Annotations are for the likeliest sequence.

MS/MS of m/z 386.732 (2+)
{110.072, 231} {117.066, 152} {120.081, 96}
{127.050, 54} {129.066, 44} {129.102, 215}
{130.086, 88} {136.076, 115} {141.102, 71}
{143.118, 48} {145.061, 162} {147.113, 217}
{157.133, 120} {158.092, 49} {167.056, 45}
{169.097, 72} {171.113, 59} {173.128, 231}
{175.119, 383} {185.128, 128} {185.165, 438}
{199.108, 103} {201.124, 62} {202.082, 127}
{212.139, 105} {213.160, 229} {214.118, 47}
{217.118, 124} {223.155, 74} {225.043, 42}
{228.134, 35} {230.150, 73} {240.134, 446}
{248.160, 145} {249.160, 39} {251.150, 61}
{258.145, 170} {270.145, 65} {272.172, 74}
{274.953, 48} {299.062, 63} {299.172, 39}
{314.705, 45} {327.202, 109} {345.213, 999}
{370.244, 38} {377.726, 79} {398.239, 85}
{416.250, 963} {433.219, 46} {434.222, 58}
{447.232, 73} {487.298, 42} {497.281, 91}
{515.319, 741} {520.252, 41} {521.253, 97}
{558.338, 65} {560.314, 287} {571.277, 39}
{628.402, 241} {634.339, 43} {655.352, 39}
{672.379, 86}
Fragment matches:
| m/z | ion |
|---|---|
| 117.07 | a2 |
| 127.05 | b2-H2O |
| 129.10 | y1-H2O |
| 130.09 | y1-NH3 |
| 141.10 | internal AP-CO |
| 143.12 | internal VA-CO |
| 145.06 | b2 |
| 147.11 | y1 |
| 169.10 | internal AP |
| 171.11 | internal VA |
| 173.13 | internal SL-CO |
| 185.17 | internal LV-CO |
| 199.11 | internal PT |
| 201.12 | internal SL |
| 213.16 | internal LV |
| 230.15 | a3 |
| 240.13 | b3-H2O |
| 248.16 | y2 |
| 249.16 | y5-H2O²⁺ |
| 258.15 | b3 |
| 270.15 | internal APT |
| 314.71 | y6²⁺ |
| 327.20 | y3-H2O |
| 345.21 | y3 |
| 377.73 | precursor-H2O²⁺ |
| 398.24 | y4-H2O |
| 416.25 | y4 |
| 515.32 | y5 |
| 628.40 | y6 |
Top candidate: GSLVAPTK (prob. 99%)
Explained intensity: 67%; Backbone bonds with an ion: 6 of 7; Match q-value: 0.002; Source protein: Alanine--tRNA ligase (ALA1, A0A0F7SI79); Protein positions: 632-639; Observed mass: 771.449 Da; Residues the ladder does not order: G1-S2

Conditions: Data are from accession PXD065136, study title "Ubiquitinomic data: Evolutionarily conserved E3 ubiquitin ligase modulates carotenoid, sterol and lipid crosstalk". The specimen is from Phaffia rhodozyma. Sample conditions: strain: CBS 6938; genotype: wild type; material: cells; time: 12 h culture; extract: K-ε-GG ubiquitin remnant peptide enrichment. Enzyme: trypsin. The fragmentation method was HCD, and the measurements were made on Q Exactive HF-X.